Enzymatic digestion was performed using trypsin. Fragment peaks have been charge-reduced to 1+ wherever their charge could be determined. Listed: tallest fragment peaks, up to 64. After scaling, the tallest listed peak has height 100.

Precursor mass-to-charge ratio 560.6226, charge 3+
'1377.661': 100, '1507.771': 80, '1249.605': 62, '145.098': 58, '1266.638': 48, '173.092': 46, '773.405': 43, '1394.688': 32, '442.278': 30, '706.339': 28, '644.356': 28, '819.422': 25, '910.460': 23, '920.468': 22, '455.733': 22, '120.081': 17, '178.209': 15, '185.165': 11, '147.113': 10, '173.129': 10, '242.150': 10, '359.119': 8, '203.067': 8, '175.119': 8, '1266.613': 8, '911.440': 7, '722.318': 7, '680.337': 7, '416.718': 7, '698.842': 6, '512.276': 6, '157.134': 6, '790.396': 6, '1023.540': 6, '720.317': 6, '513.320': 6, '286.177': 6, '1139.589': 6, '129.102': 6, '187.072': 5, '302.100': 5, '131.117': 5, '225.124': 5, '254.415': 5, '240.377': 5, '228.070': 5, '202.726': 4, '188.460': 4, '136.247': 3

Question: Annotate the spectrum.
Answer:
1377.661,y_12-NH3
1507.771,y_13
1249.605,y_11-NH3
145.098,a_2
1266.638,y_11
173.092,b_2
773.405,y_7
1394.688,y_12
442.278,y_4
644.356,y_6
910.460,y_8
455.733,y_8++
242.150,int LQ
175.119,y_1
512.276,y_9++
1023.540,y_9
513.320,y_5
286.177,b_3

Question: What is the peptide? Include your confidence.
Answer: TALQQDLHEMAPGLR (0.99)